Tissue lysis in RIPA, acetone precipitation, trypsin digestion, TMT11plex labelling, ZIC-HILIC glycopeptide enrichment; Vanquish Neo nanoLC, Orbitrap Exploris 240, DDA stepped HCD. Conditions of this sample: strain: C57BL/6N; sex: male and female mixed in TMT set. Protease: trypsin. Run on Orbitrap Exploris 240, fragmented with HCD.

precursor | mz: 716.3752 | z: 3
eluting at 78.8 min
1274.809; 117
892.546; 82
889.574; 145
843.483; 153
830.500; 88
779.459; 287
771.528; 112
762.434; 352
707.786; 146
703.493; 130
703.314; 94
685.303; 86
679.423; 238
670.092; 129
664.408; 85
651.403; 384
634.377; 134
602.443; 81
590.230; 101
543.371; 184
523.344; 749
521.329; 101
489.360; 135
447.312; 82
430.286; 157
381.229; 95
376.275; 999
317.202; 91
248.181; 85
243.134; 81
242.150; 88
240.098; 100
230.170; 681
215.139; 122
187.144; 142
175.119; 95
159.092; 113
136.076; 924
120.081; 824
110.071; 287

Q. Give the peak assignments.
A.
376.275  y1
136.076  imm Y
120.081  imm F
523.344  y2
230.170  tag ion
651.403  y3
762.434  y4-NH3
779.459  y4
187.144  a2
634.377  y3-NH3
215.139  b2
703.314  b6
242.150  internal-IQ
685.303  b6-H2O
892.546  y5
243.134  internal-EI

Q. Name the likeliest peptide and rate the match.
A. {"ITTEEEIEFYIQQFK(+229.16)": "99%"}

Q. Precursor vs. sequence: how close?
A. 0.0 ppm, based on a calculated m/z of 716.3752.

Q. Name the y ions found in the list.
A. y1, y2, y3, y4 and y5.

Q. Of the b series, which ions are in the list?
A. b2 and b6.

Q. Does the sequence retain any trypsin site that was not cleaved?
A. No site was missed.